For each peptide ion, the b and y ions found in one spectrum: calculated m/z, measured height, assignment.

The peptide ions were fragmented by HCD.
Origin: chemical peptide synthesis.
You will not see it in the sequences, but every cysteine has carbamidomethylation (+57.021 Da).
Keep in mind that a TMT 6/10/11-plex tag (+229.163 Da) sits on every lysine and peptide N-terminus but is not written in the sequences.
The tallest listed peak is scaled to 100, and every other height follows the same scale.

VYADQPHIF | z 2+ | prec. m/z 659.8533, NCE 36
  329.239   10.0 <b1>
  416.229   3.0 <y3>
  492.302   14.0 <b2>
  513.282   3.0 <y4>
  520.772   9.0 <b7++>
  563.339   19.0 <b3>
  678.366   73.0 <b4>
  806.425   100.0 <b5>
  903.477   2.0 <b6>
  1040.536   1.0 <b7>

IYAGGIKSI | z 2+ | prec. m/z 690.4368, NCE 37
  343.254   100.0 <b1>
  506.318   45.0 <b2>
  576.392   32.0 <y3>
  577.355   25.0 <b3>
  581.373   27.0 <b7++>
  624.889   16.0 <b8++>
  689.476   6.0 <y4>
  746.497   11.0 <y5>
  803.519   32.0 <y6>
  874.556   26.0 <y7>
  1037.619   47.0 <y8>

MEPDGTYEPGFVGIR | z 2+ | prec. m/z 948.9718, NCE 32
  175.119   22.0 <y1>
  345.224   7.0 <y3>
  361.211   36.0 <b1>
  373.221   3.0 <y7++>
  444.293   4.0 <y4>
  490.253   100.0 <b2>
  587.306   2.0 <b3>
  591.361   2.0 <y5>
  648.383   1.0 <y6>
  702.333   62.0 <b4>
  704.349   2.0 <y13++>
  745.436   81.0 <y7>
  759.354   4.0 <b5>
  860.402   10.0 <b6>
  874.478   7.0 <y8>
  1023.465   12.0 <b7>
  1037.542   8.0 <y9>
  1138.589   4.0 <y10>
  1152.508   57.0 <b8>
  1195.611   76.0 <y11>
  1306.582   4.0 <b10>
  1310.638   4.0 <y12>
  1407.690   75.0 <y13>
  1453.651   6.0 <b11>
  1536.733   15.0 <y14>
  1552.719   4.0 <b12>
  1609.741   3.0 <b13>
  1722.825   5.0 <b14>

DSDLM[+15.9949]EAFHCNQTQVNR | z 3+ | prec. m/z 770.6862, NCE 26
  175.119   22.2 <y1>
  289.162   16.7 <y2>
  345.197   5.6 <b1>
  388.230   11.1 <y3>
  516.289   11.1 <y4>
  547.256   38.9 <b3>
  578.767   94.4 <y9++>
  617.337   22.2 <y5>
  646.295   38.9 <b9++>
  652.302   33.3 <y10++>
  660.340   27.8 <b4>
  687.820   27.8 <y11++>
  726.310   27.8 <b10++>
  745.395   11.1 <y6>
  752.341   11.1 <y12++>
  783.332   11.1 <b11++>
  807.376   11.1 <b5>
  847.361   16.7 <b12++>
  859.438   44.4 <y7>
  882.401   16.7 <y14++>
  897.885   5.6 <b13++>
  936.418   22.2 <b6>
  961.914   11.1 <b14++>
  1007.455   27.8 <b7>
  1011.448   11.1 <b15++>
  1019.469   100.0 <y8>
  1068.470   11.1 <b16++>
  1154.524   33.3 <b8>
  1156.528   50.0 <y9>
  1303.596   16.7 <y10>

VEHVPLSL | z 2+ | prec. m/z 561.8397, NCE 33
  110.071   3.0 <imm. H>
  132.102   1.0 <y1>
  219.134   15.0 <y2>
  329.239   5.0 <b1>
  332.218   5.0 <y3>
  347.708   47.0 <b4++>
  396.234   27.0 <b5++>
  429.271   59.0 <y4>
  452.776   22.0 <b6++>
  458.281   16.0 <b2>
  496.292   6.0 <b7++>
  528.339   3.0 <y5>
  595.340   87.0 <b3>
  694.409   100.0 <b4>
  904.545   1.0 <b6>

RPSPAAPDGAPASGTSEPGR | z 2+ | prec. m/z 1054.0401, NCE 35
  175.119   13.0 <y1>
  329.193   59.0 <y3>
  386.271   32.0 <b1>
  738.446   4.0 <b5>
  781.910   5.0 <b15++>
  809.483   8.0 <b6>
  889.947   4.0 <b17++>
  958.459   11.0 <y10>
  1021.563   88.0 <b8>
  1086.517   100.0 <y12>
  1149.621   8.0 <b10>
  1298.597   12.0 <y14>
  1369.634   7.0 <y15>
  1537.724   6.0 <y17>
  1721.809   27.0 <y19>
  1778.887   16.0 <b17>

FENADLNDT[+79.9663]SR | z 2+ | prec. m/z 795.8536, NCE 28
  175.119   22.0 <y1>
  262.151   79.0 <y2>
  377.239   14.0 <b1>
  506.281   22.0 <b2>
  620.324   12.0 <b3>
  691.361   9.0 <b4>
  785.319   12.0 <y6>
  806.388   100.0 <b5>
  919.472   18.0 <b6>
  1033.515   10.0 <b7>
  1148.542   35.0 <b8>

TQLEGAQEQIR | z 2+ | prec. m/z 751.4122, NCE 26
  175.119   71.0 <y1>
  288.203   8.0 <y2>
  331.218   59.0 <b1>
  416.262   54.0 <y3>
  459.276   45.0 <b2>
  545.304   10.0 <y4>
  572.361   47.0 <b3>
  673.363   14.0 <y5>
  701.403   100.0 <b4>
  744.400   11.0 <y6>
  758.425   17.0 <b5>
  801.421   96.0 <y7>
  829.462   35.0 <b6>
  930.464   45.0 <y8>
  957.520   32.0 <b7>
  1043.548   36.0 <y9>
  1086.563   49.0 <b8>
  1171.607   49.0 <y10>
  1214.621   38.0 <b9>
  1327.706   34.0 <b10>

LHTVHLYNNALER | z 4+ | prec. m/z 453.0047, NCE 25
  175.119   18.0 <y1>
  209.126   4.0 <y3++>
  240.660   9.0 <b2++>
  244.645   1.0 <y4++>
  273.168   2.0 <b5+++>
  291.184   3.0 <b3++>
  304.162   52.0 <y2>
  310.862   2.0 <b6+++>
  340.718   2.0 <b4++>
  343.254   5.0 <b1>
  403.231   12.0 <b8+++>
  409.248   59.0 <b5++>
  417.246   100.0 <y3>
  441.245   15.0 <b9+++>
  464.924   2.0 <b10+++>
  465.790   38.0 <b6++>
  480.313   6.0 <b2>
  488.283   20.0 <y4>
  547.321   19.0 <b7++>
  565.291   3.0 <y9++>
  581.361   3.0 <b3>
  602.326   10.0 <y5>
  604.343   52.0 <b8++>
  661.364   62.0 <b9++>
  680.429   14.0 <b4>
  696.883   12.0 <b10++>
  716.369   7.0 <y6>
  817.488   5.0 <b5>
  930.572   2.0 <b6>

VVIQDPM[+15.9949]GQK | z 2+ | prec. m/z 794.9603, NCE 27
  329.239   32.0 <b1>
  376.276   12.0 <y1>
  403.226   1.0 <y5++>
  428.307   27.0 <b2>
  504.334   2.0 <y2>
  541.391   21.0 <b3>
  561.356   6.0 <y3>
  669.450   13.0 <b4>
  784.477   100.0 <b5>
  805.444   67.0 <y5>
  920.471   5.0 <y6>
  1048.529   5.0 <y7>
  1161.614   5.0 <y8>
  1213.645   2.0 <b9>
  1260.682   5.0 <y9>

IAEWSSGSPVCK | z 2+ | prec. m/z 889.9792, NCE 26
  343.254   89.0 <b1>
  376.276   60.0 <y1>
  414.291   46.0 <b2>
  536.306   45.0 <y2>
  543.334   100.0 <b3>
  729.413   44.0 <b4>
  732.428   82.0 <y4>
  816.445   44.0 <b5>
  819.460   19.0 <y5>
  876.481   30.0 <y6>
  903.477   29.0 <b6>
  960.499   9.0 <b7>
  963.513   35.0 <y7>
  1047.531   46.0 <b8>
  1050.545   57.0 <y8>
  1236.624   34.0 <y9>
  1365.667   13.0 <y10>
  1436.704   17.0 <y11>

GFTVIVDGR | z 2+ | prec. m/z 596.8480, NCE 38
  175.119   18.0 <y1>
  232.140   100.0 <y2>
  287.192   6.0 <b1>
  347.167   23.0 <y3>
  434.260   7.0 <b2>
  446.236   1.0 <y4>
  535.308   19.0 <b3>
  559.320   2.0 <y5>
  634.376   34.0 <b4>
  658.388   2.0 <y6>
  747.460   25.0 <b5>
  759.436   2.0 <y7>
  846.529   8.0 <b6>
  906.504   2.0 <y8>
  961.556   21.0 <b7>
  1018.577   3.0 <b8>